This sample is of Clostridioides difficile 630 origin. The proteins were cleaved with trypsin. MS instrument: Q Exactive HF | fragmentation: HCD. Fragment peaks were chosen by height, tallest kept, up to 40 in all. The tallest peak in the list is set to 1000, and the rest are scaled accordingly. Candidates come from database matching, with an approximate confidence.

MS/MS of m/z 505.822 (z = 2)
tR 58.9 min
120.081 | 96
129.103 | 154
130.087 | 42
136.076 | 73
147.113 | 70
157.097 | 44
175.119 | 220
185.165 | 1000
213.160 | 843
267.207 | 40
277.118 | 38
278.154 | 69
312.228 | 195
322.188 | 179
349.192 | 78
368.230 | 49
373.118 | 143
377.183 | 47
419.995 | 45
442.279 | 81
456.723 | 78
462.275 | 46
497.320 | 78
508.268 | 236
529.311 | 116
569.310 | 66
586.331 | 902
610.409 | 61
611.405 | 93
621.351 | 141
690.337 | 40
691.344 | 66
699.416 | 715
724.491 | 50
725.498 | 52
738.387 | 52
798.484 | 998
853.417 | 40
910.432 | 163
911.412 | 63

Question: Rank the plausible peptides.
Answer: VIVLGSGPIR
Chance of being right: 99%
Other candidates: none

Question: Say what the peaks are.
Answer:
175.119  y1
442.279  y4
529.311  y5
586.331  y6
699.416  y7
798.484  y8
213.160  b2
312.228  b3
368.230  y3-NH3
569.310  y6-NH3
185.165  a2

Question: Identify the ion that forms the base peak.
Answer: m/z 185.165 is labelled a2, which refers to the first 2 residues (VI), charge 1+, minus CO.

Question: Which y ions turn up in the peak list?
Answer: y1, y4, y5, y6, y7 and y8.

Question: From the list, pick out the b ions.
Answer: b2 and b3.